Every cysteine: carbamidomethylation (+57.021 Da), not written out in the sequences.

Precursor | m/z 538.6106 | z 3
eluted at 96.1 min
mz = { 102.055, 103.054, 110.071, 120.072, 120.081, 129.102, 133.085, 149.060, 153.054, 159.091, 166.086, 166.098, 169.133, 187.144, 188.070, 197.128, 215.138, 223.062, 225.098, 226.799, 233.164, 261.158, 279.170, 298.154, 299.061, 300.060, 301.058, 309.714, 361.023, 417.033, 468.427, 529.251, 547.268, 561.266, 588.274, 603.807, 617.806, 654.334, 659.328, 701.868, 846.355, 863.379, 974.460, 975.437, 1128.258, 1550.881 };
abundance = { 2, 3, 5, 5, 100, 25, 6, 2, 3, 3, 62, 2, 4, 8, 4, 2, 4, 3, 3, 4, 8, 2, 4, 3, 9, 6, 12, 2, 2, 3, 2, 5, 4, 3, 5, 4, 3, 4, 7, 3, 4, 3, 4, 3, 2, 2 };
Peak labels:
166.09  y1 +F
279.17  y2 +I
588.27  b5
846.36  b7 +EE
974.46  b8 +K
561.27  b9²⁺ +F
617.81  b10²⁺ +I
261.16  y2-H2O
298.15  b2-NH3
659.33  b11-H2O²⁺
187.14  internal IT-CO
197.13  internal IT-H2O
215.14  internal IT
102.06  imm E
120.08  imm F
159.09  imm W
Best match: KWGTDEEKFITIF 99%
Modified residues: none | Monoisotopic mass: 1612.8137 Da | Protein: Annexin A5 (ANXA5, P08758) | Location: 186-198 | Taxon: Homo sapiens | Observed mass: 1612.810 Da

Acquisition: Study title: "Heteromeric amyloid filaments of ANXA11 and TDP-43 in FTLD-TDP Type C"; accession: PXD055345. The analysed material came from Homo sapiens. Enzyme: chymotrypsin. Which instrument and fragmentation? Q Exactive Plus and HCD.